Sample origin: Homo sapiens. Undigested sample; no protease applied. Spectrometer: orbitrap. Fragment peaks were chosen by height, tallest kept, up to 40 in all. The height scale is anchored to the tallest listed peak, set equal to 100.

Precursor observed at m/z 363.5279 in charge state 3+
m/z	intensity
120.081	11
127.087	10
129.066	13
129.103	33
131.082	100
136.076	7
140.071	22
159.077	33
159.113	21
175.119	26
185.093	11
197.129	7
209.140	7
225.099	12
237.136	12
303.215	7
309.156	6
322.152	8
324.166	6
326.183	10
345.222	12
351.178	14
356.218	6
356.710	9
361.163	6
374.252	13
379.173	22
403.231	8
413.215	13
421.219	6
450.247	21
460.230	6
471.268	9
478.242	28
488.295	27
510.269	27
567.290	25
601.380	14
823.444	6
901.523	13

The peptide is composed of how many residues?
Residue count: 9.

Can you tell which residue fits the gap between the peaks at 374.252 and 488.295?
A difference of 114.043 is observed; it matches asparagine (N), residue mass 114.043.

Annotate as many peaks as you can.
| m/z | ion |
|---|---|
| 175.119 | y1 +R |
| 303.215 | y2 +K |
| 374.252 | y3 +A |
| 488.295 | y4 +N |
| 601.380 | y5 +I |
| 471.268 | y4-NH3 |
| 356.710 | y6-NH3^2 |

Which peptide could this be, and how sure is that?
ETEQINAKR (0.99)

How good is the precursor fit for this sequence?
With a calculated m/z of 363.5280, the error comes to -0.3 ppm.

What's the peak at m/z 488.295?
The peak at m/z 488.295 belongs to y4, i.e. the last 4 residues (NAKR), charge 1+.